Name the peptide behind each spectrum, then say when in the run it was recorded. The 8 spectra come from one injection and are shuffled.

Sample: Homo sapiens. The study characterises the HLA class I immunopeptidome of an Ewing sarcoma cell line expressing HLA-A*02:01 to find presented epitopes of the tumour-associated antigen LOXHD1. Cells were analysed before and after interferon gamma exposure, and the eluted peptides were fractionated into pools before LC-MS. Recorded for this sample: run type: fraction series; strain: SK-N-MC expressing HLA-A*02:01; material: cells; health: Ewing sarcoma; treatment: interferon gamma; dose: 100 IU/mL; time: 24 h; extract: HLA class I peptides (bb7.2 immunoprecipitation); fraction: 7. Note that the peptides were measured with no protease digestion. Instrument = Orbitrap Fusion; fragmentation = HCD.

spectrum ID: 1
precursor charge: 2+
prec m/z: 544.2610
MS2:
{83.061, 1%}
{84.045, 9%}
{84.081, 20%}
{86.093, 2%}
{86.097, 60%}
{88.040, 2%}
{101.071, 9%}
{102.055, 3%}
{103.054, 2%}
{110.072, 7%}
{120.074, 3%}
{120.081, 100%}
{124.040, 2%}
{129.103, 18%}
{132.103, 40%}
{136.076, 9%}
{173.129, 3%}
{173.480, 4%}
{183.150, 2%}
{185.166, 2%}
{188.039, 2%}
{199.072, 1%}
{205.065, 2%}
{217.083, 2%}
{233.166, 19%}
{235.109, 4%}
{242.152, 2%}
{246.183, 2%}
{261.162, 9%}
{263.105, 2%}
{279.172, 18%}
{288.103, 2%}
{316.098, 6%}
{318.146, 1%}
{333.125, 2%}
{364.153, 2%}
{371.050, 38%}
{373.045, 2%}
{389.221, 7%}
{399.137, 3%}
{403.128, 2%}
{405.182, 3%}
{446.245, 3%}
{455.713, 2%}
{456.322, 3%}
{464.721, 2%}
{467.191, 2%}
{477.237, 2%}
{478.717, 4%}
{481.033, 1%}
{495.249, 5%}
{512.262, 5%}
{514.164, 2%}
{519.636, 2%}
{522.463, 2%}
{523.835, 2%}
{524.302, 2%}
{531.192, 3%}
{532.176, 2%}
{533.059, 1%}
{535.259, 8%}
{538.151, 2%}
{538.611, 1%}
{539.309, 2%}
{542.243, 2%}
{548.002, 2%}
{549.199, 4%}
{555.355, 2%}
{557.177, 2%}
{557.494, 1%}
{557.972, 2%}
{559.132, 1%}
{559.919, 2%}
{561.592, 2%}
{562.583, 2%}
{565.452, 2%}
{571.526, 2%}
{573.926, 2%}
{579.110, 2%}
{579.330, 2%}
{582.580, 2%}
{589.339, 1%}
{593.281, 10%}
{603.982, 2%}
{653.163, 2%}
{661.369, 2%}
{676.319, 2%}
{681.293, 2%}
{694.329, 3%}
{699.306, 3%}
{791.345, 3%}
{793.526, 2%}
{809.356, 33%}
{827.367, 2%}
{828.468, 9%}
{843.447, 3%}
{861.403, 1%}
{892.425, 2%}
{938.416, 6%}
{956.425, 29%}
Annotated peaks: 84.045 is immonium Q-NH3, 86.097 is immonium L/I, 88.040 is immonium D, 101.071 is immonium Q, 120.081 is immonium F, 132.103 is y_1, 199.072 is internal-TD-H2O, 205.065 is internal-GM(ox), 217.083 is internal-TD, 233.166 is a_2, 235.109 is internal-DF-CO, 242.152 is internal-LQ, 261.162 is b_2, 263.105 is internal-DF, 279.172 is y_2, 333.125 is internal-QGM(ox), 364.153 is internal-TDF, 389.221 is b_3, 446.245 is b_4, 477.237 is y_4-H2O, 495.249 is y_4, 512.262 is precursor-CH4SO(2+), 535.259 is precursor-H2O(2+), 593.281 is b_5, 676.319 is b_6-H2O, 681.293 is y_6-H2O, 694.329 is b_6, 699.306 is y_6, 791.345 is b_7-H2O, 809.356 is b_7, 827.367 is y_7, 892.425 is b_8-CH4SO, 938.416 is b_8-H2O, 956.425 is b_8
Best hit: FLQGM(ox)TDFL
Match probability: 99%
Competing matches: none close
Eluted at 88.5 min

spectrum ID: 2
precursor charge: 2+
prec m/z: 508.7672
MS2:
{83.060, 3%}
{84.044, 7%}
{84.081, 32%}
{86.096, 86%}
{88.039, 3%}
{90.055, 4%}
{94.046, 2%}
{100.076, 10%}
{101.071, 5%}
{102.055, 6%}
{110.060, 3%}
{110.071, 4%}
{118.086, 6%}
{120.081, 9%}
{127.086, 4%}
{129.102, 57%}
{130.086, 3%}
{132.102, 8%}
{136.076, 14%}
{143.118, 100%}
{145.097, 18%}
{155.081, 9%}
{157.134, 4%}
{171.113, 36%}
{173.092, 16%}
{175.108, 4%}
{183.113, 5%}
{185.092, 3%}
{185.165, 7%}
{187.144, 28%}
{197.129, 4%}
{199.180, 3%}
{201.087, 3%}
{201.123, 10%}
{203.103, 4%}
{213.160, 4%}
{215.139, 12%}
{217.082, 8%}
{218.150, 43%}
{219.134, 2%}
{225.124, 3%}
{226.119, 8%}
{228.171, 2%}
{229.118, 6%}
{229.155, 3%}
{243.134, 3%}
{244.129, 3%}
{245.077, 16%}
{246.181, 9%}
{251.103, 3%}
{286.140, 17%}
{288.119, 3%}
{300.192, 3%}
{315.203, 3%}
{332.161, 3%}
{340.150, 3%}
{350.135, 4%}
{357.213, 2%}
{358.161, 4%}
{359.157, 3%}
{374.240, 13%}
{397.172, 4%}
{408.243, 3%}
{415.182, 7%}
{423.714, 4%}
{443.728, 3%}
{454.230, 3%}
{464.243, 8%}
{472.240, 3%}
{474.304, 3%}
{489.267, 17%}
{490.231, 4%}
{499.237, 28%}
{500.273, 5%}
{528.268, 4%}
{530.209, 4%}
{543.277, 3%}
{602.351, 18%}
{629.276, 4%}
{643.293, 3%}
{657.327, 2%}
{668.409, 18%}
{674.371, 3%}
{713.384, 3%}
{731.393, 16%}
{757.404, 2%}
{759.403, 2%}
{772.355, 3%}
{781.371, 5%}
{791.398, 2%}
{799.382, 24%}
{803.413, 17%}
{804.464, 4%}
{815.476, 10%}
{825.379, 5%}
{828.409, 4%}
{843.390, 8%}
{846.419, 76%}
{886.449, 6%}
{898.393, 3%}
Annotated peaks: 84.044 is immonium E-H2O, 84.081 is immonium K-NH3, 86.096 is immonium L/I, 88.039 is immonium D, 90.055 is y_1, 102.055 is immonium E, 143.118 is a_2, 171.113 is b_2, 201.123 is y_2-NH3, 215.139 is internal-EL-CO, 217.082 is internal-DE-CO, 218.150 is y_2, 225.124 is internal-EL-H2O, 228.171 is internal-VK, 229.118 is internal-LD, 243.134 is internal-EL, 245.077 is internal-DE, 286.140 is b_3, 300.192 is y_3-NH3, 340.150 is internal-LDE-H2O, 357.213 is y_4-NH3, 358.161 is internal-LDE, 374.240 is y_4, 397.172 is b_4-H2O, 415.182 is b_4, 423.714 is y_8(2+), 464.243 is b_9(2+), 472.240 is y_5-NH3, 489.267 is y_5, 500.273 is a_5, 528.268 is b_5, 602.351 is y_6, 643.293 is b_6, 713.384 is y_7-H2O, 731.393 is y_7, 781.371 is b_8-H2O, 799.382 is b_8, 828.409 is y_8-H2O, 846.419 is y_8
Best hit: GLDELDGVKA
Match probability: 99%
Competing matches: none close
Eluted at 54.0 min

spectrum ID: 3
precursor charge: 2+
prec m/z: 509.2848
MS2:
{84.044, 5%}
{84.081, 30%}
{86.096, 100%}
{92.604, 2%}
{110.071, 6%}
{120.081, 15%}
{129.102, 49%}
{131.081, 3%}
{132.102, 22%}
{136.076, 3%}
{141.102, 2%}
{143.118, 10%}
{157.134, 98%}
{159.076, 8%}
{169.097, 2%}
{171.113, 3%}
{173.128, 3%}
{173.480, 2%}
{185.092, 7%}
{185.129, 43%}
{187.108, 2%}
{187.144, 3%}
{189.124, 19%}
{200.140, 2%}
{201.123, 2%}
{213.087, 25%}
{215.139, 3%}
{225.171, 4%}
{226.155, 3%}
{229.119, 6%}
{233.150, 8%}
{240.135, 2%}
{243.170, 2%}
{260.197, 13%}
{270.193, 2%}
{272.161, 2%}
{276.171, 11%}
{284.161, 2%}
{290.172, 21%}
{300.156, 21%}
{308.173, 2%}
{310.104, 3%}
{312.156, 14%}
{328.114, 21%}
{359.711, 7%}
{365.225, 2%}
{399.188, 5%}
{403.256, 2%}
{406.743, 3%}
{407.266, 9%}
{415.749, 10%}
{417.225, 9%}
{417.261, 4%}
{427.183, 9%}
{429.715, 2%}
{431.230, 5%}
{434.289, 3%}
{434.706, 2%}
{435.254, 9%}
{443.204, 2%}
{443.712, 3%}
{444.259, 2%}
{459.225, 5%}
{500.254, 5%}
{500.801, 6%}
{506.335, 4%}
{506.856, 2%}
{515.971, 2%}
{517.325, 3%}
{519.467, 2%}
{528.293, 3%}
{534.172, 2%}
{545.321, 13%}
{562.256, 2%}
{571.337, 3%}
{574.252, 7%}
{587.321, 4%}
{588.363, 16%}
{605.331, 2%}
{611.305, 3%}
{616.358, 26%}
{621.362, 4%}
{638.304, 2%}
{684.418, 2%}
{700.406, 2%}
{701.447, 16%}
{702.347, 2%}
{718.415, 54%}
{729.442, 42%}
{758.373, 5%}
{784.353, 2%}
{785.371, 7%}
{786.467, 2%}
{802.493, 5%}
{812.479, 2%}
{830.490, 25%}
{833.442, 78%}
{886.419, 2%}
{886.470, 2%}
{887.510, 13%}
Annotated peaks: 84.081 is immonium K-NH3, 86.096 is immonium L/I, 120.081 is immonium F, 132.102 is y_1, 157.134 is a_2, 185.092 is internal-DP-CO, 185.129 is b_2, 201.123 is internal-ID-CO, 213.087 is internal-DP, 229.119 is internal-ID, 243.170 is y_2-NH3, 260.197 is y_2, 272.161 is a_3, 276.171 is internal-FK, 300.156 is b_3, 312.156 is internal-PDV, 328.114 is internal-DPD, 359.711 is y_6(2+), 407.266 is y_3, 417.225 is y_7(2+), 427.183 is internal-DPDV, 459.225 is internal-PDVF, 506.335 is y_4, 587.321 is internal-PDVFK, 611.305 is b_6, 621.362 is y_5, 700.406 is y_6-H2O, 718.415 is y_6, 758.373 is b_7, 833.442 is y_7, 886.470 is b_8
Best hit: AIDPDVFKI
Match probability: 99%
Competing matches: none close
Eluted at 78.8 min

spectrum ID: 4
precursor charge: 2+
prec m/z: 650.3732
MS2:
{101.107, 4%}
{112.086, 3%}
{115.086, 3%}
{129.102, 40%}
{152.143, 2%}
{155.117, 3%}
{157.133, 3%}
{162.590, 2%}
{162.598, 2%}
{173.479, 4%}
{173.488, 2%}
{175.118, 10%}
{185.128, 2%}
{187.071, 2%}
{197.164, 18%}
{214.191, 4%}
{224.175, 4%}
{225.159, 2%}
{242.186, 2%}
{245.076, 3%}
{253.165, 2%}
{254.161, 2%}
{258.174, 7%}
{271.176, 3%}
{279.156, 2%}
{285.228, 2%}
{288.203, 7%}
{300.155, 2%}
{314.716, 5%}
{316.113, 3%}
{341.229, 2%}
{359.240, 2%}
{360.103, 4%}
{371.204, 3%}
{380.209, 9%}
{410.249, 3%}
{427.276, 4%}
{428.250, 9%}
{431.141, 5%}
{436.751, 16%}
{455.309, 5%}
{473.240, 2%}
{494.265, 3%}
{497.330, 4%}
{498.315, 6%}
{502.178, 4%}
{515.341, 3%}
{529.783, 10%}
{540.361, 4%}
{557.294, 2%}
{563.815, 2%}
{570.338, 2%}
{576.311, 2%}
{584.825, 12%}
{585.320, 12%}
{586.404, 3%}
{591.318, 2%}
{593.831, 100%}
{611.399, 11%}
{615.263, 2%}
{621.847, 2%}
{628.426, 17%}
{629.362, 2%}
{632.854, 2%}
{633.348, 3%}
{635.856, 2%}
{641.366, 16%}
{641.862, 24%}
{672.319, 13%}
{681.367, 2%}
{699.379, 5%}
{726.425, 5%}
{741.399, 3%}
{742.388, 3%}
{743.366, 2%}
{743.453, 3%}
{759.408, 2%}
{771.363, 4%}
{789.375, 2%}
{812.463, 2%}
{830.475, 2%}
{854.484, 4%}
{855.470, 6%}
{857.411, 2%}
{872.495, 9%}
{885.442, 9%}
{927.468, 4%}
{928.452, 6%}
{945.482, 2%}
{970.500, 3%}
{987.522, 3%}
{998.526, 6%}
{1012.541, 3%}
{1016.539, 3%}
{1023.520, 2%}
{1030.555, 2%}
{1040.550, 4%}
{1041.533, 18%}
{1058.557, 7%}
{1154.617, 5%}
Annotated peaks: 101.107 is a_1, 112.086 is immonium R-NH3, 157.133 is internal-IA-CO, 185.128 is internal-IA, 187.071 is internal-AD, 214.191 is a_2, 224.175 is b_2-H2O, 225.159 is b_2-NH3, 242.186 is b_2, 245.076 is internal-DE, 271.176 is y_2-NH3, 285.228 is a_3, 288.203 is y_2, 300.155 is internal-IAD, 314.716 is y_5(2+), 316.113 is internal-ADE, 341.229 is internal-ALR, 360.103 is internal-DED, 427.276 is y_3-NH3, 428.250 is b_4, 431.141 is internal-ADED, 436.751 is y_7(2+), 494.265 is y_8(2+), 497.330 is internal-ALRR, 529.783 is y_9(2+), 540.361 is y_4-NH3, 557.294 is b_5, 576.311 is b_10-NH3(2+), 584.825 is b_10(2+), 611.399 is y_5-NH3, 628.426 is y_5, 641.366 is precursor-H2O(2+), 641.862 is precursor-NH3(2+), 672.319 is b_6, 726.425 is y_6-NH3, 743.453 is y_6, 854.484 is y_7-H2O, 855.470 is y_7-NH3, 872.495 is y_7, 970.500 is y_8-NH3, 987.522 is y_8, 1012.541 is b_9, 1040.550 is y_9-H2O, 1041.533 is y_9-NH3, 1058.557 is y_9, 1154.617 is y_10-NH3
Best hit: KIADEDALRRI
Match probability: 98%
Competing matches: none close
Eluted at 40.5 min

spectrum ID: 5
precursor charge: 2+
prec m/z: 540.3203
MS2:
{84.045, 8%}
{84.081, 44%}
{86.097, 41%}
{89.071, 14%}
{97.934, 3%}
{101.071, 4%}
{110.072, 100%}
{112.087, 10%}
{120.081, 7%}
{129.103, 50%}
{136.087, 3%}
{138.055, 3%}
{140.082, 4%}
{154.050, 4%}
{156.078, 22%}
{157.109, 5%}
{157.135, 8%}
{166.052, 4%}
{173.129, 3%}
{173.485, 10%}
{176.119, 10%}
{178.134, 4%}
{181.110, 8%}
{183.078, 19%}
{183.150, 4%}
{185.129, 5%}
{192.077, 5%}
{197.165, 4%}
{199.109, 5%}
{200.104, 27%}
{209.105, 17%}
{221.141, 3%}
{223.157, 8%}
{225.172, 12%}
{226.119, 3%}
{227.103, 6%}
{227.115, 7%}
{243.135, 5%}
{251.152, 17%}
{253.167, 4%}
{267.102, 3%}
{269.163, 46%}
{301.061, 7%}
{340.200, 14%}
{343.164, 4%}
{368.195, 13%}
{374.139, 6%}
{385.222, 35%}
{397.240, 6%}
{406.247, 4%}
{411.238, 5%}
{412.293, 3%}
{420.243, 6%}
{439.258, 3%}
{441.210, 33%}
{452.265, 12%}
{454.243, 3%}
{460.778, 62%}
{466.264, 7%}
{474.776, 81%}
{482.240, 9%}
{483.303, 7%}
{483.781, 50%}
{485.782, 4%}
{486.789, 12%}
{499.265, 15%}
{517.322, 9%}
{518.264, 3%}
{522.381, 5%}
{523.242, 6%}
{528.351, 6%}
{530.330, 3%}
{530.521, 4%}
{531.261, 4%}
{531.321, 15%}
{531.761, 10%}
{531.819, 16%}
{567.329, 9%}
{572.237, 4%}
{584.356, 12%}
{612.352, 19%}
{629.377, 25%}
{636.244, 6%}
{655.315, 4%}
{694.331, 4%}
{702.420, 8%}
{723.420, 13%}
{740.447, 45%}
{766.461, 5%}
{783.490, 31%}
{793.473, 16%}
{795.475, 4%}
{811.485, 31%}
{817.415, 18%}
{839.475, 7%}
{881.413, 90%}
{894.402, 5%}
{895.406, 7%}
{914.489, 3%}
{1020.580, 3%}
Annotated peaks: 84.081 is immonium K-NH3, 86.097 is immonium L/I, 110.072 is immonium H, 112.087 is immonium R-NH3, 251.152 is y_2-H2O, 253.167 is b_2-NH3, 269.163 is y_2, 340.200 is y_3, 343.164 is internal-LDN, 368.195 is b_3-NH3, 385.222 is b_3, 397.240 is b_7-H2O(2+), 406.247 is b_7(2+), 466.264 is b_8-NH3(2+), 474.776 is b_8(2+), 482.240 is b_4-NH3, 499.265 is b_4, 531.321 is precursor-H2O(2+), 531.819 is precursor-H2O(2+)+i, 584.356 is a_5, 612.352 is b_5, 723.420 is b_6-NH3, 740.447 is b_6, 783.490 is a_7, 793.473 is b_7-H2O, 811.485 is b_7
Best hit: RLDNLKAHL
Match probability: 99%
Competing matches: none close
Eluted at 37.2 min

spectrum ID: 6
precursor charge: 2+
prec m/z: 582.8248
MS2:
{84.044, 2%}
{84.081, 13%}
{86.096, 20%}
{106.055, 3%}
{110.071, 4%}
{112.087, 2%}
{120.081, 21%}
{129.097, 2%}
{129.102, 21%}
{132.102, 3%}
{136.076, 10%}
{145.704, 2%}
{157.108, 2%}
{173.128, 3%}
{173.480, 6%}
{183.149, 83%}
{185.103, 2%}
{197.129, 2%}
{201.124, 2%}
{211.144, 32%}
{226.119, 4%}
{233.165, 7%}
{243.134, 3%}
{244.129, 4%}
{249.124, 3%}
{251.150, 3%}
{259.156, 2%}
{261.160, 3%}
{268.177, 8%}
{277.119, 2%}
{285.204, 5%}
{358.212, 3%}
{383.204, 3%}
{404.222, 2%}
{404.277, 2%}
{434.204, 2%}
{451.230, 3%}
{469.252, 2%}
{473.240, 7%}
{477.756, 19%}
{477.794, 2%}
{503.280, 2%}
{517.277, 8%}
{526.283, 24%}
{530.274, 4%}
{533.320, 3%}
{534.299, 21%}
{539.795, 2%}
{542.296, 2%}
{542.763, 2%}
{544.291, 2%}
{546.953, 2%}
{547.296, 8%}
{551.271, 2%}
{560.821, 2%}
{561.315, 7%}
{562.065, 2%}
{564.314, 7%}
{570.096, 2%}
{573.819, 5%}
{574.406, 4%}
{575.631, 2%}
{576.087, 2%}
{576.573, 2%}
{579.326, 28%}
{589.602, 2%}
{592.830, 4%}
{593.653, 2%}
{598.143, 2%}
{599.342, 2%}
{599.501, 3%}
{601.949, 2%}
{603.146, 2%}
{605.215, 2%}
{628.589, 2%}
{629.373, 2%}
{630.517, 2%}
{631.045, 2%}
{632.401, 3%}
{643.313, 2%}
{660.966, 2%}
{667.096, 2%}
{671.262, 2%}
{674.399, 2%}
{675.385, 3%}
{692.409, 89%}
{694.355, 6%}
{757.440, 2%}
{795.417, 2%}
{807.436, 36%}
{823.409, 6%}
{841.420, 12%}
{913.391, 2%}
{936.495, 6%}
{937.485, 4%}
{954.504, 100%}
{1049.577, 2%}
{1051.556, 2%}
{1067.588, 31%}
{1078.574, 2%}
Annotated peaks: 84.044 is immonium E-H2O, 84.081 is immonium K-NH3, 86.096 is immonium L/I, 112.087 is immonium R-NH3, 120.081 is immonium F, 132.102 is y_1, 183.149 is a_2, 211.144 is b_2, 233.165 is internal-LF-CO, 243.134 is y_2-H2O, 244.129 is internal-DK, 249.124 is internal-FE-CO, 261.160 is internal-LF, 277.119 is internal-FE, 285.204 is internal-KR, 358.212 is b_3, 404.222 is y_6(2+), 473.240 is b_4, 477.756 is y_7(2+), 517.277 is b_8(2+), 534.299 is y_8(2+), 547.296 is internal-FDKR, 561.315 is internal-KRFE, 564.314 is y_4, 573.819 is precursor-H2O(2+), 674.399 is y_5-H2O, 675.385 is y_5-NH3, 692.409 is y_5, 757.440 is b_6, 807.436 is y_6, 936.495 is y_7-H2O, 937.485 is y_7-NH3, 954.504 is y_7, 1049.577 is y_8-H2O, 1067.588 is y_8
Best hit: PLFDKRFEI
Match probability: 99%
Competing matches: none close
Eluted at 69.3 min

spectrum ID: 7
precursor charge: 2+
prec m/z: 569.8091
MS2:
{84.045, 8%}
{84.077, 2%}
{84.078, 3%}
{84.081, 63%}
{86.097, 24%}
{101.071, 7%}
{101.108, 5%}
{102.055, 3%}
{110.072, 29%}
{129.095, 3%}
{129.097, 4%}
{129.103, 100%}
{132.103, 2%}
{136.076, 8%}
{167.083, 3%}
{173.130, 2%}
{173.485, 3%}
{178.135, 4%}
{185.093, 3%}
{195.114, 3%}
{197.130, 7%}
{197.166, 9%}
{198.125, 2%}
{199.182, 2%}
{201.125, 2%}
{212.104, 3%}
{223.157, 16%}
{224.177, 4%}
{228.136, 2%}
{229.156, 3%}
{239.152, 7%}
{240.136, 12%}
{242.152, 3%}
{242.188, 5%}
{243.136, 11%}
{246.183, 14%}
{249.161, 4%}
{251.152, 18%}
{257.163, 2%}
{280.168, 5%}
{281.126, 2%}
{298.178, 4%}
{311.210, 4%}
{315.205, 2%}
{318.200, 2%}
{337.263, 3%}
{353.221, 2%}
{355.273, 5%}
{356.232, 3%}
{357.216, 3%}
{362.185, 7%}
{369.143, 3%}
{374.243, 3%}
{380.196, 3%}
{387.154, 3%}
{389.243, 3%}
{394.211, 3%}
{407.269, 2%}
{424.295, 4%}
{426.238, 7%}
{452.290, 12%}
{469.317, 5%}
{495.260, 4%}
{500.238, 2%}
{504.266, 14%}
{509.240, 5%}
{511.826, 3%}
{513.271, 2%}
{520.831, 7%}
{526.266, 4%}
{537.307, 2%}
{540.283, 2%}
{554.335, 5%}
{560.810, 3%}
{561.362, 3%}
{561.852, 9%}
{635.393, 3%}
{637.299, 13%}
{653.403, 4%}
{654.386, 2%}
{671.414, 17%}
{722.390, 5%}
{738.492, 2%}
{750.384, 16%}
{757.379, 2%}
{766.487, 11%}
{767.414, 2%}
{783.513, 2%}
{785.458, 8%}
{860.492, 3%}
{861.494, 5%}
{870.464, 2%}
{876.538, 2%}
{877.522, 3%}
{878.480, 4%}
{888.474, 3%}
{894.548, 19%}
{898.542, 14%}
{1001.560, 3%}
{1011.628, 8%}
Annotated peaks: 84.045 is immonium E-H2O, 84.081 is immonium K-NH3, 86.097 is immonium L/I, 101.071 is immonium Q, 101.108 is immonium K, 102.055 is immonium E, 110.072 is immonium H, 132.103 is y_1, 223.157 is a_2, 243.136 is y_2-H2O, 251.152 is b_2, 362.185 is b_3-H2O, 369.143 is internal-EEQ-H2O, 380.196 is b_3, 387.154 is internal-EEQ, 389.243 is y_3, 495.260 is b_8-H2O(2+), 500.238 is internal-LEEQ, 504.266 is b_8(2+), 509.240 is b_4, 560.810 is precursor-H2O(2+), 637.299 is b_5, 722.390 is a_6, 750.384 is b_6, 870.464 is y_7-H2O, 878.480 is b_7, 888.474 is y_7, 1001.560 is y_8
Best hit: HLEEQLKEI
Match probability: 99%
Competing matches: none close
Probable co-eluting peptide: KLLNPSLQKV, 2+, precursor 570.36. Ions: 242.188 is b_2, 246.183 is y_2, 355.273 is b_3, 374.243 is y_3, 469.317 is b_4, 653.403 is b_6, 671.414 is y_6, 766.487 is b_7, 785.458 is y_7, 894.548 is b_8, 898.542 is y_8, 1011.628 is y_9
Eluted at 43.9 min

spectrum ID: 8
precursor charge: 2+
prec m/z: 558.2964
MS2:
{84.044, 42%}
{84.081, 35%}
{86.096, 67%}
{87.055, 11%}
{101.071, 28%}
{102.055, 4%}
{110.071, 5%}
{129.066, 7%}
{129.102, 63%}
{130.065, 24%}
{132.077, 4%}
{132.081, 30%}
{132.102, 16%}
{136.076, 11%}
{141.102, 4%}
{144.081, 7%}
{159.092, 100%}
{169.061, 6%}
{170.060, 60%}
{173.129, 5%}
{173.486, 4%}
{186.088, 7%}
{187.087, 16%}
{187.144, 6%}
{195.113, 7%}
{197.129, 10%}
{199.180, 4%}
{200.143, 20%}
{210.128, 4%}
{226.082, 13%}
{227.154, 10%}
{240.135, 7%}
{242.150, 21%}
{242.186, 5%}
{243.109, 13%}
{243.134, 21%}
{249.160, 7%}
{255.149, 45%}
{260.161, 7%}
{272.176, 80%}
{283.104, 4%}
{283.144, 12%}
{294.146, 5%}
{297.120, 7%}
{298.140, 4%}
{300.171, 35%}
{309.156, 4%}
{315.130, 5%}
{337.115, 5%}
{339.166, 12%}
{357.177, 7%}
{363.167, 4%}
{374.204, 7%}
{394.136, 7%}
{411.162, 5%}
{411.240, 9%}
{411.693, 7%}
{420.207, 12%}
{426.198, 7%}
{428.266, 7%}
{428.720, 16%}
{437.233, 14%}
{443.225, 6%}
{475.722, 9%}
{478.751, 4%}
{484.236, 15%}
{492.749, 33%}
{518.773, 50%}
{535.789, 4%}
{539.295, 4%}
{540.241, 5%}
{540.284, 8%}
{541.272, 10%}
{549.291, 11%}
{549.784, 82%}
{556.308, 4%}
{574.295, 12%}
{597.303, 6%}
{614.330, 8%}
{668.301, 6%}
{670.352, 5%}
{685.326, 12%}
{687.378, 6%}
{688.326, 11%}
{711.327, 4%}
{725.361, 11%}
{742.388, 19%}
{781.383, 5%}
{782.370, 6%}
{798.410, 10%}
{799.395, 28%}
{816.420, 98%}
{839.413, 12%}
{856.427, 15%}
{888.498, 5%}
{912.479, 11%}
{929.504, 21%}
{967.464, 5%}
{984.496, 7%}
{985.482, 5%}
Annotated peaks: 84.044 is immonium E-H2O, 84.081 is immonium K-NH3, 86.096 is immonium L/I, 87.055 is immonium N, 101.071 is immonium Q, 102.055 is immonium E, 132.102 is y_1, 159.092 is immonium W, 186.088 is internal-GQ, 242.150 is y_2-H2O, 242.186 is internal-LK, 243.109 is internal-QN, 243.134 is y_2-NH3, 260.161 is y_2, 272.176 is a_2, 297.120 is internal-EGQ-H2O, 300.171 is b_2, 315.130 is internal-EGQ, 357.177 is y_3-NH3, 374.204 is y_3, 411.240 is b_3-NH3, 420.207 is b_7-NH3(2+), 428.266 is b_3, 428.720 is b_7(2+), 443.225 is internal-KEGQ, 484.236 is b_8-NH3(2+), 492.749 is b_8(2+), 539.295 is b_4-H2O, 540.284 is b_4-NH3, 549.291 is precursor-H2O(2+), 549.784 is precursor-NH3(2+), 597.303 is b_5-NH3, 614.330 is b_5, 688.326 is y_6, 725.361 is b_6-NH3, 742.388 is b_6, 798.410 is y_7-H2O, 799.395 is y_7-NH3, 816.420 is y_7, 856.427 is b_7, 912.479 is y_8-NH3, 929.504 is y_8, 967.464 is b_8-NH3, 984.496 is b_8
Best hit: WLKEGQNQL
Match probability: 99%
Competing matches: none close
Eluted at 46.7 min